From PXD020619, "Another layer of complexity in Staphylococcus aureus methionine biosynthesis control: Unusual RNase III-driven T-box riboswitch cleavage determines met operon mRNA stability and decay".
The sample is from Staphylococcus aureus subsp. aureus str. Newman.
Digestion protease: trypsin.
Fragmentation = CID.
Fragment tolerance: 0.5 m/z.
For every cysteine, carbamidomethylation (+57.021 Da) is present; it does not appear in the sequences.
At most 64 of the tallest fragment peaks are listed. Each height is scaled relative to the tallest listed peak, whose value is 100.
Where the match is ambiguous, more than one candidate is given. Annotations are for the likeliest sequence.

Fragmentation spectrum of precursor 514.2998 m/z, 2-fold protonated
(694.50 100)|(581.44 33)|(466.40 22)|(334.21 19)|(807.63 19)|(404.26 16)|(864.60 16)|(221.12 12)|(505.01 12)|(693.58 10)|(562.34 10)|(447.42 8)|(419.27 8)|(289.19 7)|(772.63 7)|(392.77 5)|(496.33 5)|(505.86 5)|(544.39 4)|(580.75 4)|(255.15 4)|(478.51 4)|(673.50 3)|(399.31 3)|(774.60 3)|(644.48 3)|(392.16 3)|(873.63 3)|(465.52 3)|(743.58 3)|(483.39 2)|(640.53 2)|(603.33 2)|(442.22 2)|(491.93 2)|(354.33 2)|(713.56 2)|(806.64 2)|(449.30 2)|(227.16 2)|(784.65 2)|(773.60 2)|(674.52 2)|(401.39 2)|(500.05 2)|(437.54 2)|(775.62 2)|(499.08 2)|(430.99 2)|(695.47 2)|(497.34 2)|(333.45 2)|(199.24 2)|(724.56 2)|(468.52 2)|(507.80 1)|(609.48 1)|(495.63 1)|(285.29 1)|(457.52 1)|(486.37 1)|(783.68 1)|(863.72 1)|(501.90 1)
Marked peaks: y4 at 466.40; y5 +D at 581.44; y6 +I at 694.50; y7 +I at 807.63; y7²⁺ at 404.26; y8 +G at 864.60; b2 +YG at 221.12; b3 +I at 334.21; b4 +I at 447.42; b5 +D at 562.34; b7 +PL at 772.63; b8 +T at 873.63; b5-H2O at 544.39; y6+i at 695.47; b7+i at 773.60
Sequences that fit:
- YGIIDPLTK[+8.0142]: almost certain
Elemental formula: C42[13C]6H78N8[15N]2O14
Monoisotopic mass: 1026.5841 Da
Error: +0.9 ppm
Explained intensity: 66%
Bonds covered: 7 of 8
Protein match: UTP--glucose-1-phosphate uridylyltransferase (gtaB, Q99RD4)
Residues: 170-178
Taxon: Staphylococcus aureus
Observed mass: 1026.585 Da